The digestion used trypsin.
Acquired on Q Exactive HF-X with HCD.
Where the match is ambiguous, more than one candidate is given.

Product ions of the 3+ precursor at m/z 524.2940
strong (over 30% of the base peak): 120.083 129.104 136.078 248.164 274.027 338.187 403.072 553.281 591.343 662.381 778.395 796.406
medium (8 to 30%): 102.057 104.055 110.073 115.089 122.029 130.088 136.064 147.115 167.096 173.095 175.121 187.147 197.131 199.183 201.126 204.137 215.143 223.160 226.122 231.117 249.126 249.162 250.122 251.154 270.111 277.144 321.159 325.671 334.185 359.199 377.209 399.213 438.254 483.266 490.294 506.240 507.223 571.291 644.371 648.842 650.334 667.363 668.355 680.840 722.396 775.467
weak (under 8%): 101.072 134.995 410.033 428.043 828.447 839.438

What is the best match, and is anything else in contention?
EGLRDPQIATLETK
Assignment confidence: very high

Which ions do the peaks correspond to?
553.281 -> b5-H2O, 662.381 -> y6, 129.104 -> y1-H2O, 248.164 -> y2, 778.395 -> b7-H2O, 591.343 -> y5, 796.406 -> b7, 147.115 -> y1, 775.467 -> y7, 490.294 -> y4, 438.254 -> b4-H2O, 130.088 -> y1-NH3, 325.671 -> b6-H2O^2, 102.057 -> a1, 359.199 -> y3-H2O, 377.209 -> y3, 571.291 -> b5, 644.371 -> y6-H2O, 277.144 -> b5-H2O^2, 650.334 -> b6-H2O, 101.072 -> Imm-Q

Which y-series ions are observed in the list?
y1, y2, y3, y4, y5, y6 and y7.

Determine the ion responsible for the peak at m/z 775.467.
m/z 775.467, ion y7, the last 7 residues (IATLETK), charge 1+.